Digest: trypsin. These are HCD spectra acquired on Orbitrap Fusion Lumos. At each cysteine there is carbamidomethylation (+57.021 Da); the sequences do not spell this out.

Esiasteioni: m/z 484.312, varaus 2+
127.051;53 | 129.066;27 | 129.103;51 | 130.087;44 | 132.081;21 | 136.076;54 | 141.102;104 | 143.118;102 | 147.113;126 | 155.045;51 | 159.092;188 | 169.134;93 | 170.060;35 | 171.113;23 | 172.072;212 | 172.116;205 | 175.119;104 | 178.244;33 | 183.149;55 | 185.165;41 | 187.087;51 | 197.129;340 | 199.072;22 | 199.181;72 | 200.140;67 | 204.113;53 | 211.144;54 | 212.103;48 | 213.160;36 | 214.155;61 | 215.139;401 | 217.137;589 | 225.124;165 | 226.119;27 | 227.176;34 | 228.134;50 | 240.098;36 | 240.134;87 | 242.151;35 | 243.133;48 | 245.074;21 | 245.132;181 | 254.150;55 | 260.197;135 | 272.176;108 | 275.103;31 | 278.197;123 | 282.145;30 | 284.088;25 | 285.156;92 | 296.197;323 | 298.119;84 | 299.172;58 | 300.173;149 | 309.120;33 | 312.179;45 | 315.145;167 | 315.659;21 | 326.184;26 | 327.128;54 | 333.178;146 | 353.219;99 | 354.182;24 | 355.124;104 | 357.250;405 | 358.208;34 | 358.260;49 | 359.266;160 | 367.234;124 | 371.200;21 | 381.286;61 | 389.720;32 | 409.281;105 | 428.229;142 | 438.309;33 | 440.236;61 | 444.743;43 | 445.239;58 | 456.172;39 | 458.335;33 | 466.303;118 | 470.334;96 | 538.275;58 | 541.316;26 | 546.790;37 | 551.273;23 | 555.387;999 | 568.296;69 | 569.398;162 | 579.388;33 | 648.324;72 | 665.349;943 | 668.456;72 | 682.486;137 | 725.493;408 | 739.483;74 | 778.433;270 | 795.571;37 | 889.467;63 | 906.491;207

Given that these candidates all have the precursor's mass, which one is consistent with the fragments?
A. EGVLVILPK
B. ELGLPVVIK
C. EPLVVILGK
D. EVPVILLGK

B fits best. b and y ions with a match: 5 for A, 8 for B, 1 for C and 1 for D.

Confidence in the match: 0.99
Assigned peaks: 555.387 = y5 | 725.493 = y7 | 215.139 = a2 | 296.197 = int(PVV) | 225.124 = b2-H2O | 359.266 = y3 | 260.197 = y2 | 147.113 = y1 | 367.234 = int(GLPV) | 278.197 = y5(2+) | 409.281 = int(LPVV) | 129.103 = y1-H2O | 243.133 = b2 | 130.087 = y1-NH3 | 458.335 = y4 | 282.145 = b3-H2O
Likely interfering peptide: MLLWQLPQQHR (3+, m/z 483.93): 175.119 = y1 | 245.132 = b2 | 312.179 = y2 | 440.236 = y3 | 568.296 = y4 | 665.349 = y5 | 778.433 = y6 | 906.491 = y7